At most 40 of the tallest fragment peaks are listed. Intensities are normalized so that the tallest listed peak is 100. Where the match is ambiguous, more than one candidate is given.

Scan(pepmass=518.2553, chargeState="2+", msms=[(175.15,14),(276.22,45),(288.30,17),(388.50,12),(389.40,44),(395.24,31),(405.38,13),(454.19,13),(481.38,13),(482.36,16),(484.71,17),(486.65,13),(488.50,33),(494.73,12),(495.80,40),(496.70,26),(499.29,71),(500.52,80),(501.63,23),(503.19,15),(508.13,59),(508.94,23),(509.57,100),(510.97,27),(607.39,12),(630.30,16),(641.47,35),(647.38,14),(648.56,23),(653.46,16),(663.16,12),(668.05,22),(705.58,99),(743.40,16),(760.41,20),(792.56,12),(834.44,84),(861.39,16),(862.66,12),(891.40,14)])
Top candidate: [Carbamidomethyl]-SGEGC[Carbamidomethyl]VITR
Confidence: fair, 80%
Precursor neutral mass: 1034.496 Da
Identified fragments:
m/z 175.15: y1
m/z 276.22: y2
m/z 389.40: y3
m/z 488.50: y4
m/z 509.57: parent-H2O++
m/z 647.38: b6
m/z 648.56: y5
m/z 705.58: y6
m/z 760.41: b7
m/z 834.44: y7
m/z 861.39: b8
m/z 891.40: y8

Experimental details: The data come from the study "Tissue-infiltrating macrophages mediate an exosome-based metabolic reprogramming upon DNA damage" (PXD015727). Source species: Mus musculus. The peptides result from digestion with trypsin. Tandem mass spectra were obtained on LTQ Orbitrap. Fragment m/z values are accurate only to about 0.5.